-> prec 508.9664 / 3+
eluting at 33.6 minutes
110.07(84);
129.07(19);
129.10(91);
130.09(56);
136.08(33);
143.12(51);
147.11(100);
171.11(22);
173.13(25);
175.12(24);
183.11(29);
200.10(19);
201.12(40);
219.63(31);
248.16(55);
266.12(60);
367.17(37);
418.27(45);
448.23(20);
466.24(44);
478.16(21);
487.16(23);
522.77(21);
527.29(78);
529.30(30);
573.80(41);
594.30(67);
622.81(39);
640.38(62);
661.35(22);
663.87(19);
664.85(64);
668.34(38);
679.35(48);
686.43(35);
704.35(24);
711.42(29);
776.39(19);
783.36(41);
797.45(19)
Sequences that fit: {"RQLEIAQGQILQK": "90%"}
Theoretical neutral mass: 1523.8784 Da
Precursor error: -0.7 ppm
Cleavages seen: 4 of 12
Order not shown by the fragments: R1-E4, Q7-Q12
Peak annotations: y1-H2O = 129.10; y1-NH3 = 130.09; y1 = 147.11; b4 = 527.29; b5 = 640.38; b6 = 711.42; y7-NH3 = 797.45
Probably mixed in: HQTVQLPREGLDDQGLTK, 4+, precursor 509.52. Ions: y2 = 248.16; b2 = 266.12; b3 = 367.17; y4 = 418.27; b4 = 466.24; b5 = 594.30; y6 = 661.35

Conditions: Organisms in this study: Homo sapiens and Mus musculus. The sample: strain: C57BL/6; material: cerebellum; genotype: wild type; extract: whole tissue lysate (8 M urea); method: Orbitrap Exploris 480. The proteins underwent trypsin digestion. The method of fragmentation was HCD.